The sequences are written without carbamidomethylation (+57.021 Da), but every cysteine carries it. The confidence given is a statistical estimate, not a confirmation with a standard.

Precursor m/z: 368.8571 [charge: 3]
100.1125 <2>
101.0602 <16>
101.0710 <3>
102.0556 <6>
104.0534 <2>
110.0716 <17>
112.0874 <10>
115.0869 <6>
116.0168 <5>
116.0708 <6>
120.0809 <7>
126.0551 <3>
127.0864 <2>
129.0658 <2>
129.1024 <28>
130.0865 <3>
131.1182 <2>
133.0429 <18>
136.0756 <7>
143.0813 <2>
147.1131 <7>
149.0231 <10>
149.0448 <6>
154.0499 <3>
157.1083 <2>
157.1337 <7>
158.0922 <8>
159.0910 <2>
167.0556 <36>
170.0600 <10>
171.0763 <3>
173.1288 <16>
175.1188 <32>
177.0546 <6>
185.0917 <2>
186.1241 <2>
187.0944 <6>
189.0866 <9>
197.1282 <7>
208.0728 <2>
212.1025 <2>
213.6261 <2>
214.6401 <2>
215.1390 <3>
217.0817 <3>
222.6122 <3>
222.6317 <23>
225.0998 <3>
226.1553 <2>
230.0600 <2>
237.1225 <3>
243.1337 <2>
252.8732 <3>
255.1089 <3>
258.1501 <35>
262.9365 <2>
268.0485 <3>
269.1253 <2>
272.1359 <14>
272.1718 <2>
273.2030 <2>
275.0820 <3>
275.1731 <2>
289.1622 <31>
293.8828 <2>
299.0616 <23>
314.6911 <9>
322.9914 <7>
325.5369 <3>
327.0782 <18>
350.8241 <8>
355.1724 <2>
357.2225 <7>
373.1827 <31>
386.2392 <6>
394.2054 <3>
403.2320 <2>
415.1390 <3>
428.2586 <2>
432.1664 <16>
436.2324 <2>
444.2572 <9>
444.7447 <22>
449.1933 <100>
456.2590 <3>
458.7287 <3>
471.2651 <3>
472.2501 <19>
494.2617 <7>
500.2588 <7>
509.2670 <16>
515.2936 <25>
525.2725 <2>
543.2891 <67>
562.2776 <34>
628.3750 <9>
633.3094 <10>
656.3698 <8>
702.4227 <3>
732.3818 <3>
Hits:
1) SERVALCNR	0.99
PTMs: only the fixed ones; Precursor error: -1.0 ppm; Explained intensity: 55%; Backbone bonds with an ion: 8 of 8; Source protein: Ropporin-1A (ROPN1, Q9HAT0); Position in protein: 56-64; Species: Homo sapiens
Matched peaks:
- 102.0556: Imm-E
- 112.0874: Imm-R-NH3
- 133.0429: Imm-C(cam)
- 157.1083: y1-H2O
- 158.0922: y1-NH3
- 175.1188: y1
- 187.0944: b3(2+)
- 189.0866: a2
- 217.0817: b2
- 225.0998: y3(2+)
- 272.1359: y2-NH3
- 275.0820: internal-CN
- 289.1622: y2
- 355.1724: b3-H2O
- 373.1827: b3
- 432.1664: y3-NH3
- 436.2324: y7-NH3(2+)
- 444.2572: a4
- 444.7447: y7(2+)
- 449.1933: y3
- 456.2590: internal-ERVA
- 472.2501: b4
- 500.2588: y8-H2O(2+)
- 509.2670: y8(2+)
- 515.2936: a5
- 525.2725: b5-H2O
- 543.2891: b5
- 562.2776: y4
- 628.3750: a6
- 633.3094: y5
- 656.3698: b6
- 732.3818: y6

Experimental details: Sampled organism(s): Homo sapiens. Experimental condition: material: ejaculated spermatozoa. The protease here was trypsin. Precursors were fragmented using HCD.